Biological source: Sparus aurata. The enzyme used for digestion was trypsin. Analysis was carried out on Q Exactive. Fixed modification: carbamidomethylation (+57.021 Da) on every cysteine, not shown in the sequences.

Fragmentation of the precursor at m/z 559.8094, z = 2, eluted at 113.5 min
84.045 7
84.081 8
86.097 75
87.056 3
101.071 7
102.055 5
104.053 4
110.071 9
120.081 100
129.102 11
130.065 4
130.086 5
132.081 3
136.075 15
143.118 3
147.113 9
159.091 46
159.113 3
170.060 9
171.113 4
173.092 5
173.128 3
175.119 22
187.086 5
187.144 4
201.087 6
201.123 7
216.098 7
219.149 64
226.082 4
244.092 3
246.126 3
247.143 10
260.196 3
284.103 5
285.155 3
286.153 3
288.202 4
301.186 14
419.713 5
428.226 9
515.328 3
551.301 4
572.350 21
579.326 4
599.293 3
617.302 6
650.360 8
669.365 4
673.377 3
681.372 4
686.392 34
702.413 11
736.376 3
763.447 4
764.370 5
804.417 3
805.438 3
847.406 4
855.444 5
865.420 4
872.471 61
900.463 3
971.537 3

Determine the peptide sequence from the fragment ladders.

The 2+ precursor ion, m/z 559.8094, has neutral mass 1117.604 Da.

y series, reading in from the C-terminus, initial value water plus a proton (19.018):
y1 175.119: +156.101 = R
y2 288.202: +113.083 = L/I
y4 515.328: +227.126 = a gap that may be A + R, or L/I + N, or Q + V (this step gives no order)
y5 572.350: +57.022 = G
y6 686.392: +114.042 = N
y7 872.471: +186.079 = W
y8 971.537: +99.066 = V
Intact peptide (MH+) less the final y ion: 147.07 = F

So far the sequence reads FVWNG<227.126>LR, with masses in place of the unread parts. L = Leu or Ile.

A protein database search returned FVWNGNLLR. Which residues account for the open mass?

- NL: calculated 227.127, observed 227.126
The peptide's calculated mass is 1117.603 Da.

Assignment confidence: 0.99
Fragment annotation: 86.097 -> Imm-L/I, 87.056 -> Imm-N, 120.081 -> Imm-F, 159.091 -> Imm-W, 175.119 -> y_1, 219.149 -> a_2, 247.143 -> b_2, 285.155 -> internal GNL, 286.153 -> internal VW, 288.202 -> y_2, 428.226 -> y_7-NH3^2+, 515.328 -> y_4, 572.350 -> y_5, 669.365 -> y_6-NH3, 686.392 -> y_6, 855.444 -> y_7-NH3, 872.471 -> y_7, 971.537 -> y_8
Probable co-eluting peptide: DRPFTFTLGTGQVIK (3+, m/z 560.64): 147.113 -> y_1, 260.196 -> y_2, 617.302 -> b_5, 702.413 -> y_7, 764.370 -> b_6, 865.420 -> b_7